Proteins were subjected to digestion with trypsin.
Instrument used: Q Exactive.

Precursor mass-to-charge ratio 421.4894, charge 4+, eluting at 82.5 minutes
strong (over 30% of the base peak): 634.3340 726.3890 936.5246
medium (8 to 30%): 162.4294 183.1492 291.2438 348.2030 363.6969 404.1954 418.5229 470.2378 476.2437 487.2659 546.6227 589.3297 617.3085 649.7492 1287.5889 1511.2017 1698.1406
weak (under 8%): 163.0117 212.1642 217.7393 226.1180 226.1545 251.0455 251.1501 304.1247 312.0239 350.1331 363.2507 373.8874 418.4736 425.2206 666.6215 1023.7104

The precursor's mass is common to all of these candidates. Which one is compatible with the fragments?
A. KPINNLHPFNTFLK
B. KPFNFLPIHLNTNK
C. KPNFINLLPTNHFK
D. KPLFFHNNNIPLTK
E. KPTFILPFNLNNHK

The peptide is KPFNFLPIHLNTNK (B). The number of matched b and y ions is 1 for A, 8 for B, 2 for C, 1 for D and 1 for E.

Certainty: high
Matched peaks: [(476.2437, "y4"), (589.3297, "y5 +L"), (726.3890, "y6 +H"), (363.6969, "y6^2+"), (936.5246, "y8 +PI"), (226.1545, "b2 +KP"), (487.2659, "b4 +FN"), (634.3340, "b5 +F"), (470.2378, "b4-NH3"), (617.3085, "b5-NH3"), (251.1501, "int(IH)"), (348.2030, "int(PIH)")]